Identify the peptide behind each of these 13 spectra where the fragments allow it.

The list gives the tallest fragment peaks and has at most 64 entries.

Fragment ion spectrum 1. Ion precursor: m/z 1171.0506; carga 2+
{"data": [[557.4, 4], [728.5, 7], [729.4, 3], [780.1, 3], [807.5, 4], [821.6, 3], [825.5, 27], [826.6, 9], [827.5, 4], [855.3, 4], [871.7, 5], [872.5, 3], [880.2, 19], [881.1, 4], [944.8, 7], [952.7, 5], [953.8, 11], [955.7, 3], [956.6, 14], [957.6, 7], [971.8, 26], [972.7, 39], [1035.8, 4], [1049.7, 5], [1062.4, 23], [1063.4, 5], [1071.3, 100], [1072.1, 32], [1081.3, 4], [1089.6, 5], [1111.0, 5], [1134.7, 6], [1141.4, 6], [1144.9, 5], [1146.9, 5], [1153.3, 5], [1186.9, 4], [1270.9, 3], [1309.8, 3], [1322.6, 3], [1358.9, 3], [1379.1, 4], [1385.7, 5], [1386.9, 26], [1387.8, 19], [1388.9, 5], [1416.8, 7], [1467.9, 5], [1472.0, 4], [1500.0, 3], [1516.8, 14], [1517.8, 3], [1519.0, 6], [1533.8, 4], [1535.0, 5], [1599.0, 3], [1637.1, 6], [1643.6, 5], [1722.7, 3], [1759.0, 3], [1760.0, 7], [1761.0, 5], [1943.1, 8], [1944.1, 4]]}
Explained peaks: 728.5 [y6] | 825.5 [y7 +P] | 956.6 [y8 +M] | 1386.9 [y12] | 1533.8 [y13 +F] | 1759.0 [y15 +PQ] | 880.2 [y15²⁺] | 1943.1 [y17 +PS] | 971.8 [y17²⁺] | 1071.3 [y19²⁺ +PT] | 955.7 [b9] | 1270.9 [b12 +PFA] | 1385.7 [b13 +D] | 1516.8 [b14 +M] | 807.5 [y7-H2O] | 1062.4 [y19-H2O²⁺] | 729.4 [y6 M+1] | 826.6 [y7 M+1] | 957.6 [y8 M+1] | 1387.8 [y12 M+1] | 1517.8 [b14 M+1] | 1944.1 [y17 M+1]
Shortlist:
- AEPTPSPQFPFADMPPPDTYK[Label:13C(6)15N(2)], probability 0.90
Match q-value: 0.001; Protein: Titin (Ttn, A2ASS6)

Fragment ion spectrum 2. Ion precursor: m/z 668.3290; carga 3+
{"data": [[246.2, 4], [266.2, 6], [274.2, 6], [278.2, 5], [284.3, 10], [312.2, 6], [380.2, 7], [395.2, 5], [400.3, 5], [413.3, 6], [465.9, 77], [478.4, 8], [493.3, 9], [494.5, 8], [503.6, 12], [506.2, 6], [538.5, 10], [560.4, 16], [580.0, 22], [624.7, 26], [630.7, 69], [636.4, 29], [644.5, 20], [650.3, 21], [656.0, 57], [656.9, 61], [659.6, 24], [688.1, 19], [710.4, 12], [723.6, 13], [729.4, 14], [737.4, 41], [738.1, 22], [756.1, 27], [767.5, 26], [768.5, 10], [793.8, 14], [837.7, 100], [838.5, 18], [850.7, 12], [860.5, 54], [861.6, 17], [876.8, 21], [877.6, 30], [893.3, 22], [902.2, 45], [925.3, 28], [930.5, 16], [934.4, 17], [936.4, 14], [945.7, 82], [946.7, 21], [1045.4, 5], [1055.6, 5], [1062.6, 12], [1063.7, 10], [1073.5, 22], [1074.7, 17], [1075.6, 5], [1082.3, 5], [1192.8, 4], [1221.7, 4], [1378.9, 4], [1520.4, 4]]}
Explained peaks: 284.3 [y2 +EK[Label:13C(6)15N(2)]] | 413.3 [y3 +E] | 636.4 [y5 +SK[Label:13C(6)15N(2)]] | 767.5 [y6 +M] | 930.5 [y7 +Y] | 465.9 [y7²⁺] | 1045.4 [y8 +D] | 580.0 [y9²⁺ +L] | 644.5 [y10²⁺ +E] | 688.1 [y11²⁺ +S] | 756.1 [y12²⁺ +K[Label:13C(6)15N(2)]] | 837.7 [y13²⁺ +Y] | 902.2 [y14²⁺ +E] | 945.7 [y15²⁺ +S] | 630.7 [y15³⁺] | 493.3 [b4] | 1073.5 [b9] | 860.5 [b14²⁺] | 925.3 [b15²⁺ +E] | 266.2 [y2-H2O] | 395.2 [y3-H2O] | 312.2 [b3-H2O] | 1055.6 [b9-H2O] | 768.5 [y6 M+1] | 1074.7 [b9 M+1]
Shortlist:
- LSEYK[Label:13C(6)15N(2)]SELDYMSK[Label:13C(6)15N(2)]EEK[Label:13C(6)15N(2)], probability 0.99
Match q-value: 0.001; Protein: Titin (Ttn, A2ASS6)

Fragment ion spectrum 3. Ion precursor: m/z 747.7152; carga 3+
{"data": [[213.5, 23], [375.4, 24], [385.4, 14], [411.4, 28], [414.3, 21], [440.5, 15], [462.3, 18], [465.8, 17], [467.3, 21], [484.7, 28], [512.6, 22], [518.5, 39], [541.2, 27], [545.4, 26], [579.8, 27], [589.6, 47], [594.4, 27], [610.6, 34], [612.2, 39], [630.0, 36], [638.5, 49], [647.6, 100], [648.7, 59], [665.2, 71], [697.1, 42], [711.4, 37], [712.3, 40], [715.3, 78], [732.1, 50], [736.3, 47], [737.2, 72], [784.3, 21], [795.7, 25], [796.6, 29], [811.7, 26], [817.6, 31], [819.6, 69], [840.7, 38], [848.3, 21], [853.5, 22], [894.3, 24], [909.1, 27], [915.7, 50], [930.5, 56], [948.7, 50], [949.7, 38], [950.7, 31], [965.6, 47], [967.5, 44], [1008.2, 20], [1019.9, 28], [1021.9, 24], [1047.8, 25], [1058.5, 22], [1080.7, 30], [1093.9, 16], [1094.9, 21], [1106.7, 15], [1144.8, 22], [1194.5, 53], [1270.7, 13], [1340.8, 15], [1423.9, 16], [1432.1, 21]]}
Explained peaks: 819.6 [y7] | 948.7 [y8 +E] | 1047.8 [y9 +V] | 715.3 [y13²⁺] | 965.6 [y18²⁺] | 411.4 [b4] | 967.5 [b10] | 1080.7 [b11 +I] | 541.2 [b11²⁺] | 1194.5 [b12 +N] | 647.6 [b13²⁺ +V] | 712.3 [b14²⁺ +E] | 853.5 [b17²⁺ +APD] | 518.5 [y4-H2O] | 949.7 [y8 M+1]
Shortlist:
- VPDVDISSPGINVEAPDIHMK[Label:13C(6)15N(2)], probability 0.90
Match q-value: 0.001; Protein: AHNAK nucleoprotein (Ahnak, E9Q616)

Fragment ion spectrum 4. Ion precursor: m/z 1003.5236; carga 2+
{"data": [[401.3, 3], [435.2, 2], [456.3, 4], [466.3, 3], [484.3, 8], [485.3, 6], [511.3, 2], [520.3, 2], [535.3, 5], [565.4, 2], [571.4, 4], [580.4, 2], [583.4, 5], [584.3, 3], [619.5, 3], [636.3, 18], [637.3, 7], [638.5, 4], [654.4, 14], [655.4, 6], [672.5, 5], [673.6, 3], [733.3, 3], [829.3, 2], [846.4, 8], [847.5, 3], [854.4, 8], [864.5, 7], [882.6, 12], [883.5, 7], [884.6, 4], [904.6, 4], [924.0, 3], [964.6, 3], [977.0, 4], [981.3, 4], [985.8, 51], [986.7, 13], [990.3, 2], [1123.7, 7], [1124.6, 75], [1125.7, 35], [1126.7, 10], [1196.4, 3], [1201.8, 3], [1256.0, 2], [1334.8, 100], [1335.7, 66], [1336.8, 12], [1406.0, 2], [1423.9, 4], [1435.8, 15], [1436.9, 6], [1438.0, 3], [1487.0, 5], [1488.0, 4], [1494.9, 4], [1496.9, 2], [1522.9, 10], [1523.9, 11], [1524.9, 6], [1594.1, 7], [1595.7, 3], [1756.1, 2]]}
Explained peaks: 583.4 [y5] | 1124.6 [y10] | 619.5 [y11²⁺ +I] | 1334.8 [y12 +P] | 1435.8 [y13 +T] | 1522.9 [y14 +S] | 904.6 [y17²⁺ +TLA] | 484.3 [b5] | 571.4 [b6 +S] | 672.5 [b7 +T] | 882.6 [b9 +PI] | 1423.9 [b14] | 1494.9 [b15 +A] | 565.4 [y5-H2O] | 466.3 [b5-H2O] | 654.4 [b7-H2O] | 864.5 [b9-H2O] | 456.3 [a5] | 655.4 [b7-H2O M+1] | 673.6 [b7 M+1] | 883.5 [b9 M+1] | 1125.7 [y10 M+1] | 1335.7 [y12 M+1] | 1436.9 [y13 M+1] | 1523.9 [y14 M+1]
Shortlist:
- TPTLASTPIPPMSEAPYPK[Label:13C(6)15N(2)], probability 0.99
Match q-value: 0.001; Protein: Nestin (Nes, Q6P5H2)

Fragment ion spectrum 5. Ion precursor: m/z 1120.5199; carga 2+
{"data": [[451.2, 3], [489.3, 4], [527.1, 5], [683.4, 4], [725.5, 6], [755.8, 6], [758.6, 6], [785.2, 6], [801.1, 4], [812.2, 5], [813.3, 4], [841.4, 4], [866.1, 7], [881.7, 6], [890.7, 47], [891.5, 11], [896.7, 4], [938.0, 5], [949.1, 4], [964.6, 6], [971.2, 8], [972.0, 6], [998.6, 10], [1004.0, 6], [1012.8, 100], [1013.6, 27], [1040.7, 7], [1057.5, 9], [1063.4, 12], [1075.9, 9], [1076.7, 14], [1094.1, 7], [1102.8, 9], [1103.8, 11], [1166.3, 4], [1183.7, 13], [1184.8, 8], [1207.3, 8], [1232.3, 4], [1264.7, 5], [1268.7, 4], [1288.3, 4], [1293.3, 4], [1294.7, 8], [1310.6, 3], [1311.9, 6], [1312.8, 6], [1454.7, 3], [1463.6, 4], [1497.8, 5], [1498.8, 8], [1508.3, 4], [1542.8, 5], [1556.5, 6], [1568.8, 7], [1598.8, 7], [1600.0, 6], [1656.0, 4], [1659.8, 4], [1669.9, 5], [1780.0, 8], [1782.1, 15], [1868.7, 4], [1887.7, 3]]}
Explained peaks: 683.4 [y6] | 998.6 [y9 +GEE] | 1183.7 [y11 +GQ] | 1497.8 [y13 +WQ] | 1568.8 [y14 +A] | 785.2 [y14²⁺] | 1780.0 [y16 +PN] | 890.7 [y16²⁺] | 1012.8 [y18²⁺ +PF] | 1063.4 [y19²⁺ +T] | 1057.5 [b9] | 1294.7 [y12-NH3] | 725.5 [b7-H2O] | 1184.8 [y11 M+1]
Shortlist:
- DTPFPNAWQGQGEETQVEAK[Label:13C(6)15N(2)], probability 0.99
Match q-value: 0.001; Protein: Adipocyte enhancer-binding protein 1 (Aebp1, Q640N1)

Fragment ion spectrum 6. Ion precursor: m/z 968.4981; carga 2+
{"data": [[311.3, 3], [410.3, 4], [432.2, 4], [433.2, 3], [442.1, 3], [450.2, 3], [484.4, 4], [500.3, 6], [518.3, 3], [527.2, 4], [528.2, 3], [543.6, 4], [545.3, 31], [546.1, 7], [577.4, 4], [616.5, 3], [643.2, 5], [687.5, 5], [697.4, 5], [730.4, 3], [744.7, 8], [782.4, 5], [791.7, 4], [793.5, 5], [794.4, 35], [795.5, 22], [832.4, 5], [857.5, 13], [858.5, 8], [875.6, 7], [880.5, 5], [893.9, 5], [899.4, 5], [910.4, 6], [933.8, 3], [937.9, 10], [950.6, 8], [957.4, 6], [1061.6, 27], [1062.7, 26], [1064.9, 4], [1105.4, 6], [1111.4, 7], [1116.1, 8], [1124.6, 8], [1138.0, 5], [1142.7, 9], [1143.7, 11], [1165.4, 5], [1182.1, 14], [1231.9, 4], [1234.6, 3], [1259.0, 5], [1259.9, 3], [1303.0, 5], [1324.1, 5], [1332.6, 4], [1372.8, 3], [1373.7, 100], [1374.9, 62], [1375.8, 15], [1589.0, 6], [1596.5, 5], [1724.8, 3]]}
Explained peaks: 697.4 [y7] | 794.4 [y8 +P] | 1061.6 [y11 +PGI] | 1373.7 [y14 +PSQ] | 687.5 [y14²⁺] | 450.2 [b4] | 875.6 [b8] | 1142.7 [b11 +PGI] | 1724.8 [b17] | 432.2 [b4-H2O] | 545.3 [b5-H2O] | 730.4 [b7-NH3] | 857.5 [b8-H2O] | 1124.6 [b11-H2O] | 795.5 [y8 M+1] | 1374.9 [y14 M+1]
Shortlist:
- NSFTIPSQPGIPEEVGAGK[Label:13C(6)15N(2)], probability 0.90
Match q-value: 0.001; Protein: Titin (Ttn, A2ASS6)

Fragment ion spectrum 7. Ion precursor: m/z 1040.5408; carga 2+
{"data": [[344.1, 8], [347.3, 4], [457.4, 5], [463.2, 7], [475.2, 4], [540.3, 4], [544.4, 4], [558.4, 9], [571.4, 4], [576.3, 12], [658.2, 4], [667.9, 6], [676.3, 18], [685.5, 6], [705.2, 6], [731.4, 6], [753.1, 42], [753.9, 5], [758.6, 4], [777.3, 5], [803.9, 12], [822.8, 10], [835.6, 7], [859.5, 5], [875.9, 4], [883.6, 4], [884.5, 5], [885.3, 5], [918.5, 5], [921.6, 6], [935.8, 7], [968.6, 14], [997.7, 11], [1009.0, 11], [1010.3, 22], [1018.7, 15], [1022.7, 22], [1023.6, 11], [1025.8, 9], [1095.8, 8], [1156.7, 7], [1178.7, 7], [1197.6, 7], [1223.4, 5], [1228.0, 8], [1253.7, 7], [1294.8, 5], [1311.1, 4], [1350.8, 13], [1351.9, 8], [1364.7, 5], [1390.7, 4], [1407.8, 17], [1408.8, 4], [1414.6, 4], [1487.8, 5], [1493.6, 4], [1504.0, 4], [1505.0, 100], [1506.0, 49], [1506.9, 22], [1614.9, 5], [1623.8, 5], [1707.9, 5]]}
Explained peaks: 685.5 [y6] | 968.6 [y8 +PW] | 1156.7 [y10 +ST] | 1253.7 [y11 +P] | 1350.8 [y12 +P] | 676.3 [y12²⁺] | 1407.8 [y13 +G] | 1505.0 [y14 +P] | 753.1 [y14²⁺] | 803.9 [y15²⁺ +T] | 475.2 [b4] | 576.3 [b5 +T] | 1390.7 [y13-NH3] | 1487.8 [y14-NH3] | 457.4 [b4-H2O] | 558.4 [b5-H2O] | 1351.9 [y12 M+1] | 1408.8 [y13 M+1] | 1506.0 [y14 M+1]
Shortlist:
- LPYTTPGPPSTPWVSNVTR[Label:13C(6)15N(4)], probability 0.99
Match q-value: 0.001; Protein: Titin (Ttn, A2ASS6)

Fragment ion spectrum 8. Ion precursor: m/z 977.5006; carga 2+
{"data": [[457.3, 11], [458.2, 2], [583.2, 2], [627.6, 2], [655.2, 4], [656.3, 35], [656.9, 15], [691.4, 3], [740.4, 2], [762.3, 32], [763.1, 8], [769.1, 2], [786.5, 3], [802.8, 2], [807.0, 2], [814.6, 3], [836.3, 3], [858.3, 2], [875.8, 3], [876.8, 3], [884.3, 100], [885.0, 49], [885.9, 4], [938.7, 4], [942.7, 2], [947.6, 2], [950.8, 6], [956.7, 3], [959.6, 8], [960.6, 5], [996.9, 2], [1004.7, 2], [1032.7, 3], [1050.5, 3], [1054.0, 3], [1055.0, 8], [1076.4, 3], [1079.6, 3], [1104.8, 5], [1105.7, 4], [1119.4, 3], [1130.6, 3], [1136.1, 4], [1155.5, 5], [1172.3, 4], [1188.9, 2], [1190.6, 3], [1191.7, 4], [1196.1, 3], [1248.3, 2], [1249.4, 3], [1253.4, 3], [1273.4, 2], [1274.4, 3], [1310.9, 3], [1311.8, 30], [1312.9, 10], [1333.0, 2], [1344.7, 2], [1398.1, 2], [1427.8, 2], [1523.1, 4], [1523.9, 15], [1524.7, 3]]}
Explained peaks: 457.3 [y4] | 691.4 [y6 +SF] | 1004.7 [y9 +AEI] | 1311.8 [y12 +PPL] | 656.3 [y12²⁺] | 1523.9 [y14 +PD] | 762.3 [y14²⁺] | 884.3 [y16²⁺ +PF] | 740.4 [b7] | 786.5 [y7-H2O] | 458.2 [y4 M+1] | 1312.9 [y12 M+1] | 1524.7 [y14 M+1]
Shortlist:
- SVPFPDPPLAEISFSNAR[Label:13C(6)15N(4)], probability 0.85
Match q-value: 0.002; Protein: Nascent polypeptide-associated complex subunit alpha, muscle-specific form (Naca, P70670)

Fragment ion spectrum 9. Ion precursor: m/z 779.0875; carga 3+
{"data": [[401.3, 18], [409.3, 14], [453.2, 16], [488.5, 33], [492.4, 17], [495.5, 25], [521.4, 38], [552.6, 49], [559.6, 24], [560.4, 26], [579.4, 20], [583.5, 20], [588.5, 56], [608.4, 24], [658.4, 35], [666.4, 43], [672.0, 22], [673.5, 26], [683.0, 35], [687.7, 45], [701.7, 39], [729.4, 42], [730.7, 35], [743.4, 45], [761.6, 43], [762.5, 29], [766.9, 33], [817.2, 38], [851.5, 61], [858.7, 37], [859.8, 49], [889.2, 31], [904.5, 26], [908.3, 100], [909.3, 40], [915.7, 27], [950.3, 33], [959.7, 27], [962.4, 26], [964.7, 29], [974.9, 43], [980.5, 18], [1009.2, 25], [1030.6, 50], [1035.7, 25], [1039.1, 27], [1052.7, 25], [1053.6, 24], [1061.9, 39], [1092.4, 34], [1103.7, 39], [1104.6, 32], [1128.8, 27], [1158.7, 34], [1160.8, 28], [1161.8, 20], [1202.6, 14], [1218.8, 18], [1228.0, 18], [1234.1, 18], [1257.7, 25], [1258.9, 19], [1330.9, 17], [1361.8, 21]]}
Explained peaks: 495.5 [y5] | 851.5 [y8 +DLQ] | 964.7 [y9 +I] | 588.5 [y11²⁺ +PN] | 1361.8 [y13 +EG] | 766.9 [y15²⁺ +GL] | 859.8 [y17²⁺ +SV] | 908.3 [y18²⁺ +P] | 521.4 [b5] | 1103.7 [b11] | 552.6 [b11²⁺] | 1160.8 [b12 +G] | 1257.7 [b13 +P] | 743.4 [b15²⁺ +NI] | 579.4 [y11-H2O²⁺] | 1104.6 [b11 M+1] | 1161.8 [b12 M+1] | 1258.9 [b13 M+1]
Shortlist:
- IK[Label:13C(6)15N(2)]GDVPSVGLEGPNIDLQGPEGK[Label:13C(6)15N(2)], probability 0.75

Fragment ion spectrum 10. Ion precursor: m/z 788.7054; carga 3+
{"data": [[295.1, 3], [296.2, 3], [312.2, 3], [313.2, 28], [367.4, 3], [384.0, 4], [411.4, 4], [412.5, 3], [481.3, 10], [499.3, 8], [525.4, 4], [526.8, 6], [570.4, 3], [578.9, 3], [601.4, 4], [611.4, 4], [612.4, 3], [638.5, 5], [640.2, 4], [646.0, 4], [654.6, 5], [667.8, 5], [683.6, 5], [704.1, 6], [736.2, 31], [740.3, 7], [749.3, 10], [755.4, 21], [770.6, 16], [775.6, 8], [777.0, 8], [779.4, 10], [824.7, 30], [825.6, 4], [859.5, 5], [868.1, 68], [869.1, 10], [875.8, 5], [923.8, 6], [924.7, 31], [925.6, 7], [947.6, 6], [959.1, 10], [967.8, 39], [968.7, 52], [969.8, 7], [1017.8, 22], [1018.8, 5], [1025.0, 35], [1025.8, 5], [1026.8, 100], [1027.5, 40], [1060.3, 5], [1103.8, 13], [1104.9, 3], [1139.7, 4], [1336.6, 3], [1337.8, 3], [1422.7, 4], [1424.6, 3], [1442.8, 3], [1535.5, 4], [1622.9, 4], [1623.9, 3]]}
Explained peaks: 313.2 [y2 +QR[Label:13C(6)15N(4)]] | 638.5 [y11²⁺] | 824.7 [y15²⁺] | 868.1 [y16²⁺ +S] | 924.7 [y17²⁺ +I] | 967.8 [y18²⁺ +S] | 1025.0 [y19²⁺ +L] | 1060.3 [y20²⁺ +A] | 1103.8 [y21²⁺ +S] | 736.2 [y21³⁺] | 1026.8 [b21²⁺] | 295.1 [y2-H2O] | 959.1 [y18-H2O²⁺] | 1424.6 [b15-NH3] | 1017.8 [b21-H2O²⁺]
Shortlist:
- SASALSISGGEEK[Label:13C(6)15N(2)]SEHSEAADQR[Label:13C(6)15N(4)], probability 0.99
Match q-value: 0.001

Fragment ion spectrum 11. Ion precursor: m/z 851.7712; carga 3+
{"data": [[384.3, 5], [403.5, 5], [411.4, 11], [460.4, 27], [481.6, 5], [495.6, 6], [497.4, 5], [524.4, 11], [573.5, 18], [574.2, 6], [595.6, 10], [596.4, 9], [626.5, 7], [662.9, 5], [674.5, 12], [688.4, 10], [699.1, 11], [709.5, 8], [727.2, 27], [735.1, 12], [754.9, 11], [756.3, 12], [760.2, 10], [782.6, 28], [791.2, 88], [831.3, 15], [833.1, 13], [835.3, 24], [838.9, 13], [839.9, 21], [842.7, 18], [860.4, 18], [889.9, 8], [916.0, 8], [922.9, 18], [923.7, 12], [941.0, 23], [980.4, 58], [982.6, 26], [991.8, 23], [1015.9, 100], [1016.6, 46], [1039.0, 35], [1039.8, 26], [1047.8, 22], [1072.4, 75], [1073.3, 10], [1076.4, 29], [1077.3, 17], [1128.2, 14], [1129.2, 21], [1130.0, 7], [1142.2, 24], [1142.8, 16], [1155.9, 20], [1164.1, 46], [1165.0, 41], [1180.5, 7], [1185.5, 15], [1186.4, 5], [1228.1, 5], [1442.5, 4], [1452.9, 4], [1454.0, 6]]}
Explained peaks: 403.5 [y3 +MSR[Label:13C(6)15N(4)]] | 460.4 [y4 +G] | 573.5 [y5 +L] | 674.5 [y6 +T] | 860.4 [y8 +GE] | 922.9 [y17²⁺] | 980.4 [y18²⁺ +N] | 1015.9 [y19²⁺ +A] | 1072.4 [y20²⁺ +L] | 1164.1 [y22²⁺ +AL] | 411.4 [b4] | 524.4 [b5 +L] | 595.6 [b6 +A] | 709.5 [b7 +N] | 1452.9 [b14] | 727.2 [b14²⁺] | 791.2 [b15²⁺ +Q] | 1047.8 [b20²⁺] | 1076.4 [b21²⁺ +G] | 1185.5 [b23²⁺ +MS] | 1039.0 [b20-H2O²⁺]
Shortlist:
- LIALLANGEFHSGEQLGETLGMSR[Label:13C(6)15N(4)], probability 0.99
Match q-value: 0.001; Protein: Bifunctional ligase/repressor BirA (birA, P06709)

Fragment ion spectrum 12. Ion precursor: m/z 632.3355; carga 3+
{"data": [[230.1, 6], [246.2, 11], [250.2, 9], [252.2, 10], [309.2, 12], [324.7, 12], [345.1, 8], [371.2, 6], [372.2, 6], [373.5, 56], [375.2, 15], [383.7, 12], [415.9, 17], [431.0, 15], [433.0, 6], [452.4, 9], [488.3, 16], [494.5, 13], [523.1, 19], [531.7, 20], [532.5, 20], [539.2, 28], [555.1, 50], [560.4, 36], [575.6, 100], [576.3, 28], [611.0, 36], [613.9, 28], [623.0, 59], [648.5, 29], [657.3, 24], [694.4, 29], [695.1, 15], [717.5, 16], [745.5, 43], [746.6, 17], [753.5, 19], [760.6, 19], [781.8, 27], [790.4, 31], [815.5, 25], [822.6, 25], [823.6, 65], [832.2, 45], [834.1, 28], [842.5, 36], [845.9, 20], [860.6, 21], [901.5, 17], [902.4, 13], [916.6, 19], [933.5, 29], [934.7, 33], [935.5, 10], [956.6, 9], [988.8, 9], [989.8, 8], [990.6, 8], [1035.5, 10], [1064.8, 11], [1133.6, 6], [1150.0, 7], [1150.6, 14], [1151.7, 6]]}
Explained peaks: 252.2 [y2 +PK[Label:13C(6)15N(2)]] | 452.4 [y4 +SL] | 648.5 [y6 +PV] | 745.5 [y7 +P] | 373.5 [y7²⁺] | 860.6 [y8 +D] | 431.0 [y8²⁺] | 823.6 [y15²⁺] | 250.2 [b2 +LK[Label:13C(6)15N(2)]] | 1035.5 [b9] | 1150.6 [b10 +D] | 575.6 [b10²⁺] | 822.6 [b15²⁺] | 1133.6 [b10-NH3] | 746.6 [y7 M+1] | 1151.7 [b10 M+1]
Shortlist:
- LK[Label:13C(6)15N(2)]PQENGMEDPPVSLPK[Label:13C(6)15N(2)], probability 0.99
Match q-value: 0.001; Protein: Nucleolar protein 56 (Nop56, Q9D6Z1)

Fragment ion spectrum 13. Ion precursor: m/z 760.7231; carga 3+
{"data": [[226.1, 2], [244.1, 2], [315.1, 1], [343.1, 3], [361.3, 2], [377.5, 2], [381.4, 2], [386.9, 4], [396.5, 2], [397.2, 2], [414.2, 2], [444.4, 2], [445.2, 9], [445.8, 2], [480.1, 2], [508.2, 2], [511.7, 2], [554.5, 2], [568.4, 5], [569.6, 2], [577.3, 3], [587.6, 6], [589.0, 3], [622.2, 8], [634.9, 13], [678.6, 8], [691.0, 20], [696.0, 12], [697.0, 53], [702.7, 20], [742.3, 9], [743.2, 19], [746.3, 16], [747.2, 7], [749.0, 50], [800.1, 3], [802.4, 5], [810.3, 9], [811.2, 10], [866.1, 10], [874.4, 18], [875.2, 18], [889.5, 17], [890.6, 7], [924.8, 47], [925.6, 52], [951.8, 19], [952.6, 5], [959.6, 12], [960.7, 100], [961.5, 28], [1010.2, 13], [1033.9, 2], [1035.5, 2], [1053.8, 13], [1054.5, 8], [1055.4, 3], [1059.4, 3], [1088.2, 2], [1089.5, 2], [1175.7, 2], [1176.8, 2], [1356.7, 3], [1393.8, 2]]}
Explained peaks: 568.4 [y6] | 889.5 [y9 +PSH] | 445.2 [y9²⁺] | 1089.5 [y11 +SI] | 589.0 [y12²⁺ +S] | 696.0 [y14²⁺ +TL] | 746.3 [y15²⁺ +T] | 810.3 [y16²⁺ +Q] | 874.4 [y17²⁺ +Q] | 924.8 [y18²⁺ +T] | 960.7 [y19²⁺ +A] | 1010.2 [y20²⁺ +V] | 1053.8 [y21²⁺ +S] | 702.7 [y21³⁺] | 1088.2 [y22-H2O²⁺] | 244.1 [b3-H2O] | 343.1 [b4-H2O] | 414.2 [b5-H2O] | 951.8 [y19-H2O²⁺ or y19-NH3²⁺] | 890.6 [y9 M+1]
Shortlist:
- SSSVATQQTTLSSIPSHPSTAGK[Label:13C(6)15N(2)], probability 0.99
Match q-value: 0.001

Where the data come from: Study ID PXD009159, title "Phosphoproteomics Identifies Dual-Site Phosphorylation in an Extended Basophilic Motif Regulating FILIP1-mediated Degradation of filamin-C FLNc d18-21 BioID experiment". Biological source: Mus musculus. Protein digestion was performed with trypsin. Analysis was carried out on LTQ Orbitrap Elite. Fragments were measured at unit resolution, so match them within 0.5 m/z.